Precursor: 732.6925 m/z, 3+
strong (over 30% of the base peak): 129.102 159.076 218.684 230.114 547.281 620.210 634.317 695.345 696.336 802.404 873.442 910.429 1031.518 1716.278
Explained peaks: y5 = 547.281; y6 = 634.317; y8 = 802.404; y9 = 873.442; y11 = 1031.518; b2 = 159.076; b3 = 230.114; b7 = 695.345; b10 = 910.429
Best hit: TGAVTHQASGPGTSAAAPSSSTPR
Confidence: probable
Mods: none | Chemical formula: C89H146N30O35 | Bonds covered: 9 of 23 | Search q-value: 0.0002 | Measured neutral mass: 2195.056 Da

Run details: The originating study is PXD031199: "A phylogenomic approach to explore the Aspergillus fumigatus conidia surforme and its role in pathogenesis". Conditions of this sample: material: conidial surface peptides (trypsin shaving); medium: potato dextrose agar. The peptides come from proteins digested with trypsin. Instrument used: Q Exactive HF.